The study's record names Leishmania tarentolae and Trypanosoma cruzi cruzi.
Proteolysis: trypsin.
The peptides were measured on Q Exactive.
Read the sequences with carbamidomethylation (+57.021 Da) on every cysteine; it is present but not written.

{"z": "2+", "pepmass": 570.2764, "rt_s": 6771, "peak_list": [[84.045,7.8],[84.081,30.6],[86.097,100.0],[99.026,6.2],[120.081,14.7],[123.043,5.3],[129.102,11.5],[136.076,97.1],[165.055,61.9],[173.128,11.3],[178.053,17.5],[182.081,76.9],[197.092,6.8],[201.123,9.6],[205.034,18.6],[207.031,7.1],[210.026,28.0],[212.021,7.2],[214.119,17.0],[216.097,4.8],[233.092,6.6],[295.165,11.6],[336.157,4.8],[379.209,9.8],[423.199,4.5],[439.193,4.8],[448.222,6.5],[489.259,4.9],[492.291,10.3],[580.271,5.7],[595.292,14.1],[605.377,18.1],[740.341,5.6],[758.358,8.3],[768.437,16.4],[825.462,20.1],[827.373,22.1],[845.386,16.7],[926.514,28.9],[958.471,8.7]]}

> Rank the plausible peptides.
KMTSFYSLY, high, 99%

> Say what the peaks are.
84.081: K-NH3 immonium | 86.097: L/I immonium | 120.081: F immonium | 136.076: Y immonium | 173.128: internal-SL-CO | 182.081: y1 | 201.123: internal-SL | 295.165: y2 | 336.157: internal-TSF | 423.199: b7^2 | 448.222: b4 | 595.292: b5 | 740.341: b6-H2O | 758.358: b6 | 827.373: b7-H2O | 845.386: b7 | 958.471: b8

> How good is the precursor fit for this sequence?
The mass error is +1.2 ppm, as the calculated m/z is 570.2757.

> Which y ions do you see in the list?
y1 and y2.